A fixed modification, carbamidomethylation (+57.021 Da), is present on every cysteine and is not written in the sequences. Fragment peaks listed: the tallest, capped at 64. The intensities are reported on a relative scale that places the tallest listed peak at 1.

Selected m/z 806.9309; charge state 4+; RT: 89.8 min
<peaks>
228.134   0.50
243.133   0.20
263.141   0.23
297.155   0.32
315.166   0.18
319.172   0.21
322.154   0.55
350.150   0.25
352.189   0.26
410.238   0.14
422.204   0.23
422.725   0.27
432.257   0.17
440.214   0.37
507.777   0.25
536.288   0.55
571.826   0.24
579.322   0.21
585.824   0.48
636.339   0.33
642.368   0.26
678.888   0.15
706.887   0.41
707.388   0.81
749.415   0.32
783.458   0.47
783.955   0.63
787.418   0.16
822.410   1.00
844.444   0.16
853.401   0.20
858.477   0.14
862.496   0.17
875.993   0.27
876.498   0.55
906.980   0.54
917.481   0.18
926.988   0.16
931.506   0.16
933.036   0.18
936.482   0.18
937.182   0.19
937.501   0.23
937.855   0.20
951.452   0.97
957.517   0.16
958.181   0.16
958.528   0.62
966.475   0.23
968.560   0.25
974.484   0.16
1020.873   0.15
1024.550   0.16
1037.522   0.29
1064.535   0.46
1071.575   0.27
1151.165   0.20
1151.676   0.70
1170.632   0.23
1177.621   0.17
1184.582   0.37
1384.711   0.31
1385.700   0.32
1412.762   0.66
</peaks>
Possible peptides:
1. HVHLSGGVGLGGVLEPPSASPVIIEDGAFLGSR (99%)
PTMs: none; Formula: C144H230N40O44; Mass error: -1.4 ppm; Share of listed intensity explained: 50%; Cleavages seen: 16 of 32; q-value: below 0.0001; From protein: 2,3,4,5-tetrahydropyridine-2-carboxylate N-succinyltransferase (MXAN_6779, Q1CXH7); Protein positions: 154-186; Protein's organism: Myxococcus xanthus
Ion assignments: 319.172 y3 | 432.257 y4 | 579.322 y5 | 707.388 y7 | 822.410 y8 | 951.452 y9 | 1064.535 y10 | 1177.621 y11 | 906.980 y18++ | 787.418 b8 | 263.141 b8+++ | 844.444 b9 | 422.725 b9++ | 957.517 b10 | 507.777 b11++ | 1071.575 b12 | 536.288 b12++ | 1170.632 b13 | 585.824 b13++ | 642.368 b14++ | 1412.762 b15 | 706.887 b15++ | 1024.550 b22++ | 917.481 b20-H2O++ | 228.134 internal GLG | 243.133 internal LE | 315.166 internal LSGG | 440.214 internal PPSAS

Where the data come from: The sample originates from Myxococcus xanthus DK 1622. Experimental condition: strain: DK1622 derivative. Digestion of the proteins employed trypsin. MS used: Q Exactive.